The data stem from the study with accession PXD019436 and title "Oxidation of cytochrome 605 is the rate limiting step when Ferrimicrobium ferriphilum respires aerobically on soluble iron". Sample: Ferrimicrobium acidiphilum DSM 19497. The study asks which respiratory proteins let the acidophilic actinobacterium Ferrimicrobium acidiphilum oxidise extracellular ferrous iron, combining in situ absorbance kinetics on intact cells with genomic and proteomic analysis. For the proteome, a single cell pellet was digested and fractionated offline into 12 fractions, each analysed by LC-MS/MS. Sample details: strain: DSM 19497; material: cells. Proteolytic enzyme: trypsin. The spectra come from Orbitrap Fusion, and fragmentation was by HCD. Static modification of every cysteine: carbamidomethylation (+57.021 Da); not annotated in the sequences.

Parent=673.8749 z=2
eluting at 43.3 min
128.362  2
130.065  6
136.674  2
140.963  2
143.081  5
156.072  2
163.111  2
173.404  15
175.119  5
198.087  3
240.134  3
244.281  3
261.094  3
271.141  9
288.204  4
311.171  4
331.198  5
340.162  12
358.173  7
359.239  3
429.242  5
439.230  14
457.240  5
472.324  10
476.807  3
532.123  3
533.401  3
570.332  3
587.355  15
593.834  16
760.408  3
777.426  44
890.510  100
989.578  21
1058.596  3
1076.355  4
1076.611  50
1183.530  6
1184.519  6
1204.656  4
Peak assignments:
175.119	y1
288.204	y2
359.239	y3
472.324	y4
587.355	y5
777.426	y6
890.510	y7
989.578	y8
1076.611	y9
1204.656	y10
143.081	b2
271.141	b3
358.173	b4
457.240	b5
570.332	b6
760.408	b7
1058.596	y9-H2O
593.834	y10-H2O²⁺
340.162	b4-H2O
439.230	b5-H2O
429.242	a5
Top candidate: AAQSVLW(kyn)DLALR
Probability: 90%
Elemental formula: C60H99N17O18
Calculated mass: 1345.7354 Da
Mass error: -0.1 ppm
Share of listed intensity explained: 82%
Bonds covered: 10 of 11
Precursor neutral mass: 1345.735 Da
Order not fixed by the main ion series: none